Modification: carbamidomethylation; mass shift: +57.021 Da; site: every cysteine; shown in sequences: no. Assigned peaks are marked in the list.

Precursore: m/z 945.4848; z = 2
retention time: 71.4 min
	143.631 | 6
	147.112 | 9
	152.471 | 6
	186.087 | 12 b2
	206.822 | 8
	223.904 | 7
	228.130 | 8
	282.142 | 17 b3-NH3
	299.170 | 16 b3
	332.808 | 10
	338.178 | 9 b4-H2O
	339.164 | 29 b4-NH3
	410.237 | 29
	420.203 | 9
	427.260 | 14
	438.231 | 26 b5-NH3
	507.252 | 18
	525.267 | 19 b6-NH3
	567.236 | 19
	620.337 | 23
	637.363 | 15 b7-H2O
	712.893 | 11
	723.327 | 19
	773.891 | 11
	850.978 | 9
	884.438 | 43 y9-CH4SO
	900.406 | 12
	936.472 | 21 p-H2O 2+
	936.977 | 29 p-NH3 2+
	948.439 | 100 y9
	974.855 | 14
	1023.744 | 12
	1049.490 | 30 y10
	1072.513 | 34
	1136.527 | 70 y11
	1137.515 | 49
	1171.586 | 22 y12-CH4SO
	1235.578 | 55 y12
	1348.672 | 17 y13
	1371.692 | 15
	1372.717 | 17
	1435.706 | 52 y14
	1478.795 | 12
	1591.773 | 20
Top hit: QGLGVSIVSTPKGVM(ox)SDQA - 0.90
Molecular formula: C79H136N22O29S
Theoretical neutral mass: 1888.9564 Da
Precursor error: -0.7 ppm
Order taken from the database: Q1-G2, G4-V5, P11-A19

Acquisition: Recorded for this sample: organism: bacterioplankton community (unclassified bacteria); material: seawater, 0.2-3 µm filter fraction (free-living bacteria); setting: coastal North Sea, 1 m depth, spring phytoplankton bloom; time: sampling day 7; time of day: 9 pm (late); fraction: gel slice 19. Proteolysis was carried out with trypsin. These are HCD spectra acquired on Q Exactive.